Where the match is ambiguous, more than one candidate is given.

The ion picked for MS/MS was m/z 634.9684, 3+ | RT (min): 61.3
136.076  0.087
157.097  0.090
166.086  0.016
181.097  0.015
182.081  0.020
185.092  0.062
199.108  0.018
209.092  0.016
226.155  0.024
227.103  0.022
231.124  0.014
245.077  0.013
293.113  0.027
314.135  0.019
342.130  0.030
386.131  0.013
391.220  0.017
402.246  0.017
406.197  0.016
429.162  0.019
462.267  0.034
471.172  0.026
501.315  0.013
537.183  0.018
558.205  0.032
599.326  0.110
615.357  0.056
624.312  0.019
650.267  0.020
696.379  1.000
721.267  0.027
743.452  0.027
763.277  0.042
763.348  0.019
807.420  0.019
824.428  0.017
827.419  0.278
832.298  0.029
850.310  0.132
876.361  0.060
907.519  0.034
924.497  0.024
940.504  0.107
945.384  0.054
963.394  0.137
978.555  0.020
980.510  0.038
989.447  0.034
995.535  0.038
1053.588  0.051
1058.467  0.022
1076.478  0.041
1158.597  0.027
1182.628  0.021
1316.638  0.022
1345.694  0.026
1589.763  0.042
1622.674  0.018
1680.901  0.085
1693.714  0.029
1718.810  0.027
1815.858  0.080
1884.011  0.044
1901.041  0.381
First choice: SPEDEYELLMPHRISS
Conf.: confident, 99%
Error: +0.2 ppm | Matched intensity: 70% | Cleavages seen: 12 of 15 | From protein: Germinal center-associated signaling and motility protein (GCSAM, Q8N6F7) | Organism: Homo sapiens | Stretches of unproven order: R13-S16
Annotation:
m/z 462.267: y4
m/z 599.326: y5
m/z 696.379: y6
m/z 827.419: y7
m/z 940.504: y8
m/z 1053.588: y9
m/z 1182.628: y10
m/z 1345.694: y11
m/z 1589.763: y13
m/z 1718.810: y14
m/z 1815.858: y15
m/z 185.092: b2
m/z 314.135: b3
m/z 429.162: b4
m/z 558.205: b5
m/z 721.267: b6
m/z 850.310: b7
m/z 963.394: b8
m/z 1076.478: b9
m/z 832.298: b7-H2O
m/z 945.384: b8-H2O
m/z 1058.467: b9-H2O
m/z 157.097: a2
m/z 199.108: internal PE-CO
m/z 209.092: internal PE-H2O
m/z 227.103: internal PE
m/z 245.077: internal ED
m/z 293.113: internal EY
m/z 342.130: internal PED
m/z 391.220: internal PHR
m/z 406.197: internal YEL
m/z 471.172: internal PEDE
m/z 537.183: internal EDEY
m/z 763.277: internal PEDEYE
m/z 136.076: Y immonium

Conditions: The study's record names Homo sapiens and Human immunodeficiency virus 1. Measurement was carried out with no protease digestion. MS used: Q Exactive HF.